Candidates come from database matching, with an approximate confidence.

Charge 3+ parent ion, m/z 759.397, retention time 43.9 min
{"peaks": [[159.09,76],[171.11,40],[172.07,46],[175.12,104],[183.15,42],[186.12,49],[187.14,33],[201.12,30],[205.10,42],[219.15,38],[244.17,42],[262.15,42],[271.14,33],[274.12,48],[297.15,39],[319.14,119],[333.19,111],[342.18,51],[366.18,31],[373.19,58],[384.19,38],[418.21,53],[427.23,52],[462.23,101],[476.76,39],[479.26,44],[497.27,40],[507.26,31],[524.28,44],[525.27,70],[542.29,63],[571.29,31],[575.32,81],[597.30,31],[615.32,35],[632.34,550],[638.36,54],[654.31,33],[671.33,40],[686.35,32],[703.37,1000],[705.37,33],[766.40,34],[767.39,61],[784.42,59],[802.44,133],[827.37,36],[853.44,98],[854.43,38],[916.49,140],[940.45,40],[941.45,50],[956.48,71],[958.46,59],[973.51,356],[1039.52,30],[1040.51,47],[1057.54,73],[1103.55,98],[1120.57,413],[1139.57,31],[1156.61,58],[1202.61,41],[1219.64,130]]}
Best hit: LGGNSLLEC(pam)VVFGNVAGLEASR (favoured, 75%)
Fragment ions:
y1+: 175.12
y2+: 262.15
y3+: 333.19
y4+: 462.23
y5+: 575.32
y6+: 632.34
y7+: 703.37
y8+: 802.44
y9+: 916.49
y10+: 973.51
y11+: 1120.57
y12+: 1219.64
b2+: 171.11
b4+: 342.18
b6+: 542.29
b8+: 784.42
b9+: 958.46
b10+: 1057.54
b11+: 1156.61
y7-NH3+: 686.35
y10-NH3+: 956.48
y11-NH3+: 1103.55
y12-NH3+: 1202.61
b6-H2O+: 524.28
b6-NH3+: 525.27
b7-NH3+: 638.36
b8-H2O+: 766.40
b8-NH3+: 767.39
b9-H2O+: 940.45
b10-H2O+: 1039.52
b10-NH3+: 1040.51
b11-NH3+: 1139.57
internal GN: 172.07
internal SL: 201.12
internal FG: 205.10
internal GNV: 271.14
internal C(pam)V: 274.12
internal FGN: 319.14
internal C(pam)VV: 373.19
internal VFGN: 418.21

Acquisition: Sample species: Trichuris suis. The proteins had been digested by trypsin. The instrument was Q Exactive.